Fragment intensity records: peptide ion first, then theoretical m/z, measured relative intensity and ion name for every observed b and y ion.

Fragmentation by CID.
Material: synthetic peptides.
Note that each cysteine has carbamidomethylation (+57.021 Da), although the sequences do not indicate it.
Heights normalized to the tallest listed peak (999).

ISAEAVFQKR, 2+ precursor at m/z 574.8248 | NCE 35
(175.119 : 44) <y1>
(201.123 : 73) <b2>
(272.160 : 57) <b3>
(303.214 : 54) <y2>
(339.208 : 16) <y5++>
(374.727 : 134) <y6++>
(401.203 : 53) <b4>
(431.272 : 143) <y3>
(439.248 : 116) <y7++>
(472.240 : 52) <b5>
(474.767 : 569) <y8++>
(518.283 : 999) <y9++>
(578.341 : 93) <y4>
(677.409 : 457) <y5>
(718.377 : 19) <b7>
(748.446 : 559) <y6>
(846.436 : 28) <b8>
(877.489 : 180) <y7>
(948.526 : 216) <y8>
(974.531 : 18) <b9>
(1035.558 : 73) <y9>

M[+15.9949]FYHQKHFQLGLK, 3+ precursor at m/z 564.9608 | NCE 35
(159.113 : 2) <y3++>
(260.197 : 36) <y2>
(295.111 : 117) <b2>
(298.120 : 45) <b4++>
(317.218 : 42) <y3>
(353.218 : 34) <y6++>
(362.150 : 28) <b5++>
(421.748 : 889) <y7++>
(426.197 : 176) <b6++>
(430.302 : 168) <y4>
(458.174 : 220) <b3>
(485.795 : 574) <y8++>
(494.727 : 106) <b7++>
(549.825 : 377) <y9++>
(558.361 : 529) <y5>
(568.261 : 7) <b8++>
(595.233 : 117) <b4>
(618.354 : 432) <y10++>
(632.290 : 135) <b9++>
(699.886 : 999) <y11++>
(705.429 : 507) <y6>
(717.343 : 206) <b11++>
(723.292 : 125) <b5>
(773.885 : 967) <b12++>
(842.488 : 286) <y7>
(851.387 : 319) <b6>
(970.583 : 38) <y8>
(988.446 : 2) <b7>
(1098.642 : 7) <y9>
(1135.514 : 4) <b8>
(1235.701 : 2) <y10>

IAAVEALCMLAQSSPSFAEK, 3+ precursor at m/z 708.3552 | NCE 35
(256.166 : 44) <b3>
(276.155 : 27) <y2>
(339.676 : 49) <y6++>
(347.193 : 54) <y3>
(355.234 : 96) <b4>
(383.193 : 28) <y7++>
(426.709 : 30) <y8++>
(484.277 : 109) <b5>
(490.738 : 125) <y9++>
(494.261 : 39) <y4>
(526.256 : 101) <y10++>
(555.314 : 180) <b6>
(581.293 : 59) <y5>
(582.798 : 64) <y11++>
(648.319 : 65) <y12++>
(668.398 : 389) <b7>
(678.346 : 999) <y6>
(728.334 : 191) <y13++>
(765.378 : 759) <y7>
(784.876 : 341) <y14++>
(820.395 : 108) <y15++>
(828.428 : 147) <b8>
(852.410 : 577) <y8>
(884.916 : 182) <y16++>
(934.450 : 63) <y17++>
(959.469 : 283) <b9>
(969.969 : 122) <y18++>
(980.468 : 277) <y9>
(1005.487 : 61) <y19++>
(1051.505 : 87) <y10>
(1072.553 : 290) <b10>
(1143.590 : 157) <b11>
(1164.589 : 17) <y11>
(1271.649 : 36) <b12>
(1358.681 : 21) <b13>
(1445.713 : 20) <b14>
(1455.661 : 2) <y13>

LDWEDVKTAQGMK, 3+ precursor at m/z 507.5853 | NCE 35
(147.113 : 3) <y1>
(168.091 : 1) <y3++>
(229.118 : 82) <b2>
(232.120 : 2) <y4++>
(278.153 : 2) <y2>
(318.163 : 4) <y6++>
(335.175 : 5) <y3>
(382.210 : 75) <y7++>
(415.198 : 15) <b3>
(431.744 : 309) <y8++>
(463.233 : 17) <y4>
(489.258 : 119) <y9++>
(494.243 : 15) <b8++>
(529.761 : 36) <b9++>
(534.270 : 9) <y5>
(544.240 : 16) <b4>
(553.779 : 58) <y10++>
(622.301 : 7) <b11++>
(635.318 : 44) <y6>
(646.819 : 999) <y11++>
(659.267 : 102) <b5>
(687.822 : 11) <b12++>
(704.332 : 455) <y12++>
(758.336 : 22) <b6>
(763.413 : 36) <y7>
(862.482 : 2) <y8>
(886.430 : 4) <b7>
(977.508 : 3) <y9>

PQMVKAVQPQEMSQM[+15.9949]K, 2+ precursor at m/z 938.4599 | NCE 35
(357.159 : 154) <b3>
(422.207 : 33) <y3>
(456.228 : 276) <b4>
(490.273 : 12) <b9++>
(509.239 : 99) <y4>
(554.303 : 160) <b10++>
(561.750 : 26) <y9++>
(584.323 : 82) <b5>
(640.279 : 72) <y5>
(655.360 : 69) <b6>
(684.344 : 556) <b12++>
(710.850 : 72) <y12++>
(727.860 : 141) <b13++>
(754.428 : 557) <b7>
(760.384 : 145) <y13++>
(769.322 : 25) <y6>
(825.904 : 318) <y14++>
(865.407 : 236) <b15++>
(882.487 : 999) <b8>
(897.380 : 490) <y7>
(979.539 : 150) <b9>
(994.433 : 874) <y8>
(1107.598 : 86) <b10>
(1122.492 : 144) <y9>
(1221.560 : 230) <y10>
(1236.641 : 81) <b11>
(1292.597 : 235) <y11>
(1367.681 : 118) <b12>
(1420.692 : 170) <y12>
(1454.713 : 34) <b13>
(1519.761 : 78) <y13>
(1582.772 : 59) <b14>
(1650.801 : 57) <y14>
(1778.860 : 7) <y15>

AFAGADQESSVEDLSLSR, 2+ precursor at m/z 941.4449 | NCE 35
(262.151 : 10) <y2>
(290.150 : 12) <b3>
(347.171 : 12) <b4>
(375.235 : 153) <y3>
(418.208 : 82) <b5>
(462.267 : 648) <y4>
(503.264 : 8) <y9++>
(533.235 : 144) <b6>
(575.351 : 299) <y5>
(611.302 : 4) <y11++>
(661.294 : 83) <b7>
(675.331 : 19) <y12++>
(690.378 : 511) <y6>
(732.844 : 26) <y13++>
(790.337 : 264) <b8>
(796.874 : 181) <y15++>
(819.421 : 999) <y7>
(832.392 : 660) <y16++>
(877.369 : 226) <b9>
(905.926 : 45) <y17++>
(918.489 : 321) <y8>
(964.401 : 78) <b10>
(1005.521 : 500) <y9>
(1063.469 : 239) <b11>
(1092.553 : 911) <y10>
(1192.512 : 184) <b12>
(1221.596 : 492) <y11>
(1307.539 : 143) <b13>
(1349.654 : 301) <y12>
(1420.623 : 309) <b14>
(1464.681 : 411) <y13>
(1507.655 : 118) <b15>
(1535.718 : 57) <y14>
(1592.740 : 103) <y15>
(1620.739 : 85) <b16>
(1663.777 : 27) <y16>
(1707.771 : 39) <b17>

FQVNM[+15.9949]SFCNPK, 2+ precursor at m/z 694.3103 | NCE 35
(244.166 : 123) <y2>
(276.134 : 566) <b2>
(333.157 : 1) <y5++>
(358.208 : 145) <y3>
(375.203 : 194) <b3>
(450.191 : 28) <y7++>
(489.246 : 56) <b4>
(507.213 : 42) <y8++>
(518.239 : 238) <y4>
(556.747 : 183) <y9++>
(620.776 : 62) <y10++>
(636.281 : 188) <b5>
(665.308 : 197) <y5>
(723.313 : 36) <b6>
(752.340 : 423) <y6>
(870.381 : 67) <b7>
(899.375 : 230) <y7>
(1013.418 : 935) <y8>
(1030.412 : 65) <b8>
(1112.486 : 999) <y9>
(1144.455 : 153) <b9>
(1240.545 : 4) <y10>
(1241.508 : 10) <b10>